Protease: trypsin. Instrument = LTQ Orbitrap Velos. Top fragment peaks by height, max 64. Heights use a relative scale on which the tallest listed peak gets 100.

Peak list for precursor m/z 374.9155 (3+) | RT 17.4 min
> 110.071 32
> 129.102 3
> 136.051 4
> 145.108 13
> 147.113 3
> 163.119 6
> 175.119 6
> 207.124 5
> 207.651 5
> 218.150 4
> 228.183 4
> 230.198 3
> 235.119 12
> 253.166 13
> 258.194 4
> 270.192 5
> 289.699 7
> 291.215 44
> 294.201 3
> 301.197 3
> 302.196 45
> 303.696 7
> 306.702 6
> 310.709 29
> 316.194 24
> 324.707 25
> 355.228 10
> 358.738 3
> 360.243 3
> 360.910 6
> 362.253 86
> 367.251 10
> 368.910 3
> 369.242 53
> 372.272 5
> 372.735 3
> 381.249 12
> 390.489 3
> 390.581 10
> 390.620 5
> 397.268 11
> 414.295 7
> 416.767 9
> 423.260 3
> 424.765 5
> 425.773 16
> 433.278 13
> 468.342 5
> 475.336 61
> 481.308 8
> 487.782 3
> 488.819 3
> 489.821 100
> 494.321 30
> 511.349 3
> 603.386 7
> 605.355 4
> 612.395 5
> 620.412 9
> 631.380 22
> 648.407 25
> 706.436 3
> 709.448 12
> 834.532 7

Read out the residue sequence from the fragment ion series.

Precursor: m/z 374.9155; charge: 3+; neutral mass: 1121.725 Da.

Starting from water plus a proton (19.018), the y series reads from the C-terminus:
y1 291.215: +272.197 = K(+144.10)
y2 362.253: +71.038 = A
y3 475.336: +113.083 = L/I
y4 612.395: +137.059 = H
y5 709.448: +97.053 = P
From: last y ion; to: whole peptide (MH+); difference: 413.28 = a mass that would fit L/I + R, after taking off the terminal +144.10

Here is the b series, read from the N-terminus and starting from a proton (1.007):
b1 258.194: +257.187 = L/I with the terminal +144.10
b2 414.295: +156.101 = R
b3 511.349: +97.054 = P
b4 648.407: +137.058 = H
The last b ion falls 456.31 short of MH+ minus water, which corresponds to a stretch that the mass alone does not identify

The peptide matched here is [iTRAQ4plex]-LRPHLAK[iTRAQ4plex]; its mass is calculated as 1121.728 Da. The mass differences alone cannot distinguish L from I.

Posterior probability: 99%
Peak annotations: y_2 362.253, y_3 475.336, precursor-NH3^3+ 369.242, y_1 291.215, imm H 110.071, b_3-NH3 494.321, b_4^2+ 324.707, b_4 648.407, b_4-NH3^2+ 316.194, b_4-NH3 631.380, y_6^2+ 433.278, cleaved tag 145.108, y_5 709.448, b_5^2+ 381.249, int. PH 235.119, b_2-NH3 397.268, y_5^2+ 355.228, a_4 620.412, b_6^2+ 416.767, b_2 414.295, y_4^2+ 306.702, y_6-NH3^2+ 424.765, b_2^2+ 207.651, y_4 612.395, int. PH-CO 207.124, b_1 258.194, precursor-H2O^3+ 368.910, b_5-NH3^2+ 372.735, b_3 511.349, a_1 230.198